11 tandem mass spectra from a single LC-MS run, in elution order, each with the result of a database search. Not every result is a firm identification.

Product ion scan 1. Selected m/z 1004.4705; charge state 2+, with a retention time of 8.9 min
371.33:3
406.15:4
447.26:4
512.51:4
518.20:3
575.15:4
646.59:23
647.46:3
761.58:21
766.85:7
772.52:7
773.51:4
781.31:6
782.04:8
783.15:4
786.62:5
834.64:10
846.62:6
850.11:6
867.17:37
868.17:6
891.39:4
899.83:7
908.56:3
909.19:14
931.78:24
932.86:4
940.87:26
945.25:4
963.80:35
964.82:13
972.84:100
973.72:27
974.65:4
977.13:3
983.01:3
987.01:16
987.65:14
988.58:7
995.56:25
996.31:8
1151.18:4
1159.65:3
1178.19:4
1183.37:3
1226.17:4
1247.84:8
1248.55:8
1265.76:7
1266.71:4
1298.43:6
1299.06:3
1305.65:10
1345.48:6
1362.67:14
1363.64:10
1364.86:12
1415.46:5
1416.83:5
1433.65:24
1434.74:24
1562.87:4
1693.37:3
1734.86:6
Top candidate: VAM[Oxidation]EKPASTNSDDVRDEK
How sure: 0.99
Mods: oxidation on M3; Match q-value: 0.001; Residues whose order the peaks leave open: V1-E4, P6-A7, S8-N10, S11-D12, V14-D16, E17-K18
Peak labels: b4 at 447.26, y5 at 646.59, y5 M+1 at 647.46, y6 at 761.58, b16^2 at 867.17, b9 or b17^2 at 931.78, y8 at 963.80, y8 M+1 at 964.82, precursor-H2O^2 at 995.56, y11 at 1265.76, y11 M+1 at 1266.71, b13 at 1362.67, b13 M+1 at 1363.64, y13-NH3 at 1416.83, y13 at 1433.65, y13 M+1 at 1434.74

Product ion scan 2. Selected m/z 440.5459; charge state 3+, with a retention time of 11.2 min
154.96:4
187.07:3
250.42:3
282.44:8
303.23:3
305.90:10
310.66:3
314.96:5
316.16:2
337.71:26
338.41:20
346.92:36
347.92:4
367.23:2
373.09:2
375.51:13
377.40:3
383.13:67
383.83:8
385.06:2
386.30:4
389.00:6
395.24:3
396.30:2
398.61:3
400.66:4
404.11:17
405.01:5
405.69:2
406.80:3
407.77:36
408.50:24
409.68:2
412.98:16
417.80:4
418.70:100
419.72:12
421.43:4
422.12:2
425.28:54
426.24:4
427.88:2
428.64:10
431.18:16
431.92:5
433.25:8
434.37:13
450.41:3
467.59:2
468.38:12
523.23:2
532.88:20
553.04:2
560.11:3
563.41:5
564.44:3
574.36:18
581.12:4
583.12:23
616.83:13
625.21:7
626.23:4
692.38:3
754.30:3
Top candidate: GPTEAD[Carbamidomethyl]ELM[Oxidation]KR
How sure: 0.45
Lower-ranked matches: GPTEADE[Carbamidomethyl]LM[Oxidation]KR (prob. 0.20)
Same sequence; the site is what is uncertain.
Peak labels, taking the likeliest candidate: b2 at 154.96, y2 at 303.23, b6-H2O^2 at 305.90, y5-H2O^2 at 337.71, y5^2 at 346.92, y7^2 at 468.38, y8^2 at 532.88, y4 at 563.41, y9-H2O^2 at 574.36, y9^2 at 583.12, y5 at 692.38

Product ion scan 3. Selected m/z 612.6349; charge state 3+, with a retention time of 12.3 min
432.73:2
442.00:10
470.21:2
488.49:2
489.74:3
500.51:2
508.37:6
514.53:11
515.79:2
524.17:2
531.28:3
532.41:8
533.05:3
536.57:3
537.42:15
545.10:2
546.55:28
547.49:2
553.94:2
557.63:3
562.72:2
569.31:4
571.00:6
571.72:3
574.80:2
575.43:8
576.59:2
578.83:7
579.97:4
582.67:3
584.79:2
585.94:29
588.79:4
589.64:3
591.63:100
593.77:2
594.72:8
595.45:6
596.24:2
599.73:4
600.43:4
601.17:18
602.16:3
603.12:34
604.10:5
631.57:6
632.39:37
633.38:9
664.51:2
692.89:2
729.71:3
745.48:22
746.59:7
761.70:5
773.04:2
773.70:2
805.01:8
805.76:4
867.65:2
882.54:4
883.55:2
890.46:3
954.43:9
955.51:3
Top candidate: no reliable match

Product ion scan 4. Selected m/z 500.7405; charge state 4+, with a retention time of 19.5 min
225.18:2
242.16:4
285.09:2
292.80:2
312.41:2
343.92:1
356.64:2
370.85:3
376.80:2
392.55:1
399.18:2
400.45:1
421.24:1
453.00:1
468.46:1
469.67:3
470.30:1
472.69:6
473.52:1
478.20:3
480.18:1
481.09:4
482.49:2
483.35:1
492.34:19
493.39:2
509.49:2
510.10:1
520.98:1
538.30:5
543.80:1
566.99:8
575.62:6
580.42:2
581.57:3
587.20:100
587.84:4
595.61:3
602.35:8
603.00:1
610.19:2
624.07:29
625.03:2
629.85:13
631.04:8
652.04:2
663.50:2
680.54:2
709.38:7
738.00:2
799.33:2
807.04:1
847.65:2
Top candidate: LQFH[Carbamidomethyl]DVAGDIFHQQC[Carbamidomethyl]K
How sure: 0.45
Lower-ranked matches: LQFHD[Carbamidomethyl]VAGDIFHQQC[Carbamidomethyl]K (prob. 0.10); LQFHDVAGDIFH[Carbamidomethyl]QQC[Carbamidomethyl]K (prob. 0.05)
Same sequence; the site is what is uncertain.
Peak labels, taking the likeliest candidate: b2 at 242.16, b6^2 at 399.18, y9^2 at 566.99, y14^3 at 587.20, y10^2 at 602.35, y15-H2O^3 or y15-NH3^3 at 624.07, y15^3 at 629.85, y12^2 at 709.38

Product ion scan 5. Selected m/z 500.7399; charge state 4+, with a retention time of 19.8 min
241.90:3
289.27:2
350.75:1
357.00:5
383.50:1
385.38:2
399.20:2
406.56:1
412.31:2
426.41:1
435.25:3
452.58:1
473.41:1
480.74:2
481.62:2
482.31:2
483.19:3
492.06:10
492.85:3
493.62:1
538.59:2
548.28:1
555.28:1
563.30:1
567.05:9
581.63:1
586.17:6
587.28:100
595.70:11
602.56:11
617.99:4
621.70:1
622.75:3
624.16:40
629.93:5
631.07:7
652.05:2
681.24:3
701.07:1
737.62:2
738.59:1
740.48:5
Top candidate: LQFH[Carbamidomethyl]DVAGDIFHQQC[Carbamidomethyl]K
How sure: 0.20
Lower-ranked matches: LQFHD[Carbamidomethyl]VAGDIFHQQC[Carbamidomethyl]K (prob. 0.20); [Carbamidomethyl]-LQFHDVAGDIFHQQC[Carbamidomethyl]K (prob. 0.15); LQFHDVAGDIFH[Carbamidomethyl]QQC[Carbamidomethyl]K (prob. 0.10)
Same sequence; the site is what is uncertain.
Peak labels, taking the likeliest candidate: b6^2 at 399.20, y3 at 435.25, y9^2 at 567.05, y14^3 at 587.28, y10^2 at 602.56, y11^2 at 652.05, b5-NH3 at 681.24

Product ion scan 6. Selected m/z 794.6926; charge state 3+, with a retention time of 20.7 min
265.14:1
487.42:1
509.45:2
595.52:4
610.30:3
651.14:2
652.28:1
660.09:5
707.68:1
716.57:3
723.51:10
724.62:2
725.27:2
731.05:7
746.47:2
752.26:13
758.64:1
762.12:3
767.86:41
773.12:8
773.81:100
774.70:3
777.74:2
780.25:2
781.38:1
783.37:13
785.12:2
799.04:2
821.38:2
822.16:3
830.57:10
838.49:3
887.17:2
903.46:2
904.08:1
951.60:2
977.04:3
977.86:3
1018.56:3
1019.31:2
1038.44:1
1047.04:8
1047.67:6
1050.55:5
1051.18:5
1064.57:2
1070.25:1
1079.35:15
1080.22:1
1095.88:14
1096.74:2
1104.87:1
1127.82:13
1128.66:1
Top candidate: KPGM[Oxidation]FFNPEESELDLTYGNR with a sodium ion in place of a proton (+21.982 Da) (unlocalised)
How sure: 0.70
Lower-ranked matches: KP[Oxidation]GMFFNPEESELDLTYGNR + a sodium ion in place of a proton (+21.982 Da) (site open) (prob. 0.20)
Same sequence; the site is what is uncertain.
Peak labels, taking the likeliest candidate: y10^2 at 595.52, y5 at 610.30, y11^2 at 660.09, b12^2 at 716.57, y6 at 723.51, y13^2 or b13^2 at 773.12, b14^2 at 830.57, b15^2 at 887.17, y15^2 at 903.46, y8 at 951.60, y16^2 at 977.04, y17^2 at 1050.55, y18^2 at 1079.35, b19-H2O^2 at 1095.88, y19^2 at 1127.82

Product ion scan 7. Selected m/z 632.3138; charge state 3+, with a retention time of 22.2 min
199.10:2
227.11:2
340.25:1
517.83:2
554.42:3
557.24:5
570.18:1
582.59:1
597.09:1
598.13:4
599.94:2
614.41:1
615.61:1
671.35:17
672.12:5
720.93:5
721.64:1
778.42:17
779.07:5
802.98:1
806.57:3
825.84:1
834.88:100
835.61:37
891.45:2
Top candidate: LILDVFC[Carbamidomethyl]GSQM[Oxidation]H[Carbamidomethyl]FVR
How sure: 0.70
Peak labels: a2 at 199.10, b2 at 227.11, y8^2 at 517.83, b5 at 554.42, y13^3 at 557.24, y9^2 at 598.13, y10^2 at 671.35, y11^2 at 720.93, y12^2 at 778.42, y13^2 at 834.88

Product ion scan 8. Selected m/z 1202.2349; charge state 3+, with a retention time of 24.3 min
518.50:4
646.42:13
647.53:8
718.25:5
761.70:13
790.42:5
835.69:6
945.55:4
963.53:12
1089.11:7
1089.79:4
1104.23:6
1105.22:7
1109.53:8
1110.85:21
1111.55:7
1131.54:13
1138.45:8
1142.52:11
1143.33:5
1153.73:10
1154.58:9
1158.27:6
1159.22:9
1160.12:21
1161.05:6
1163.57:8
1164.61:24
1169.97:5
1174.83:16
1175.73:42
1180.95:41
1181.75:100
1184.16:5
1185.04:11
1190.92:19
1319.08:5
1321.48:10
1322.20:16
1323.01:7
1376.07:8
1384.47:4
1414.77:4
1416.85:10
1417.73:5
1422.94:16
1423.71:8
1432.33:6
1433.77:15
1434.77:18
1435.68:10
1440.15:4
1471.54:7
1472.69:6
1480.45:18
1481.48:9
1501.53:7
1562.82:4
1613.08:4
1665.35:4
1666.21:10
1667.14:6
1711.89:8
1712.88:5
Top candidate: DVM[Oxidation]QNHLLQMLC[Carbamidomethyl]LVAMEKPASTNSDDVRDEK selected as M+1
How sure: 0.60
Lower-ranked matches: DVM[Oxidation]QNHLLQMLC[Carbamidomethyl]LVAMEKPASTN[Deamidated]SDDVRDEK (prob. 0.05)
Peak labels, taking the likeliest candidate: y5 at 646.42, y6 at 761.70, y8-H2O at 945.55, y8 at 963.53, y21-H2O^2 at 1180.95, y23^2 at 1319.08, b23^2 at 1321.48, y24^2 at 1376.07, y13-NH3 at 1416.85, y13-NH3 M+1 at 1417.73, y25^2 at 1432.33, y13 at 1433.77, b14 at 1711.89, b14 M+1 at 1712.88

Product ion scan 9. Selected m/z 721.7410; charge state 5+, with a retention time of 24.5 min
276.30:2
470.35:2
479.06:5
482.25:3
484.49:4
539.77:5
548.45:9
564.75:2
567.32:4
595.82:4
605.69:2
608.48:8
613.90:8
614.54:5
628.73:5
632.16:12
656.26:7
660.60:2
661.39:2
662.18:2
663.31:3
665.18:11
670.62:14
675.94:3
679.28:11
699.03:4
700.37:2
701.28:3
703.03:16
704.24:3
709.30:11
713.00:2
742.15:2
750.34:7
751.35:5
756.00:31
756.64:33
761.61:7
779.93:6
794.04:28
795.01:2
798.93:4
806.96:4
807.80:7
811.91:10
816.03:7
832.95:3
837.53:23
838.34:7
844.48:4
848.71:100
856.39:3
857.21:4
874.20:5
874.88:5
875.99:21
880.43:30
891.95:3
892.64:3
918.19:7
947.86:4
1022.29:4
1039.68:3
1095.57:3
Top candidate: DVM[Oxidation]QNHLLQMLC[Carbamidomethyl]LVAMEKPASTN[Deamidated]SDDVRDEK
How sure: 0.55
Lower-ranked matches: DVMQNHLLQM[Oxidation]LC[Carbamidomethyl]LVAMEKPASTN[Deamidated]SDDVRDEK (prob. 0.30); DVMQNH[Oxidation]LLQMLC[Carbamidomethyl]LVAMEKPASTN[Deamidated]SDDVRDEK (prob. 0.05)
Same sequence; the site is what is uncertain.
Peak labels, taking the likeliest candidate: y2 at 276.30, b9^2 at 548.45, b10^2 at 613.90, y17^3 at 632.16, y18^3 at 665.18, b11^2 at 670.62, y19^3 at 703.03, y20^3 at 756.00, y21^3 at 794.04, y23^3 at 880.43, b15^2 at 891.95, b9 at 1095.57

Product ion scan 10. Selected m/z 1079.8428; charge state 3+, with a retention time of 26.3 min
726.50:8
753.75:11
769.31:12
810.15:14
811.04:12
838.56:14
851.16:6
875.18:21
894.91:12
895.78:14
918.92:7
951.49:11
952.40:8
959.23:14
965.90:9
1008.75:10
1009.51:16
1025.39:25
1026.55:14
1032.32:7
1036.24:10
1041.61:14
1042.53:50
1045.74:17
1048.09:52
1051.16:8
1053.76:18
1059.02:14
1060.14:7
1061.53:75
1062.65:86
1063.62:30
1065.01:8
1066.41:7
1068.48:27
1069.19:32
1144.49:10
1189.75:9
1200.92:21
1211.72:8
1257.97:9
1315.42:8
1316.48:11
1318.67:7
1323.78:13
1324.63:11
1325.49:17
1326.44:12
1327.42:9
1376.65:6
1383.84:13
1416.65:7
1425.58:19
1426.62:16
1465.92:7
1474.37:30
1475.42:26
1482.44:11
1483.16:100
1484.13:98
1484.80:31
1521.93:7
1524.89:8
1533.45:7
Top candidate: no confident match

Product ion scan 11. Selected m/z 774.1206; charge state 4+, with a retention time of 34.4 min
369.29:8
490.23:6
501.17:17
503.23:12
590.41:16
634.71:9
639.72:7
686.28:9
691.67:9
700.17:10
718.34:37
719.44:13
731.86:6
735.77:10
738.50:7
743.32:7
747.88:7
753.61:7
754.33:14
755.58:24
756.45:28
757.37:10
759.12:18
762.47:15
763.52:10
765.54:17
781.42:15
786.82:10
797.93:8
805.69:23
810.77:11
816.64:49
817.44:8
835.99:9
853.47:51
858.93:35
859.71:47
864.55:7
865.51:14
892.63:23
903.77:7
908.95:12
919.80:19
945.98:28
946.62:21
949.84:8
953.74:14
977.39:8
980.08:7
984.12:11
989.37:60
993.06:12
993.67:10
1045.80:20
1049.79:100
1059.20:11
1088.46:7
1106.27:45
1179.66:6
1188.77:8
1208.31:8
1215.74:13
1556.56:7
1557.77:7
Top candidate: unidentified

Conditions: The analysed material came from Homo sapiens. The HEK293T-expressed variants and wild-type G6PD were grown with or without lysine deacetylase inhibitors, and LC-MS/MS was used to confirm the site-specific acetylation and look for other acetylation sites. Purified or anti-Flag immunopurified G6PD run on SDS-PAGE, band excised, in-gel trypsin digestion; nano-LC C18 70 min gradient on LTQ Orbitrap XL, 60,000 resolution full scan, top-5 CID MS/MS in ion trap. Enzyme: trypsin. Spectra were acquired by CID fragmentation. Fragment tolerance: 0.5 m/z.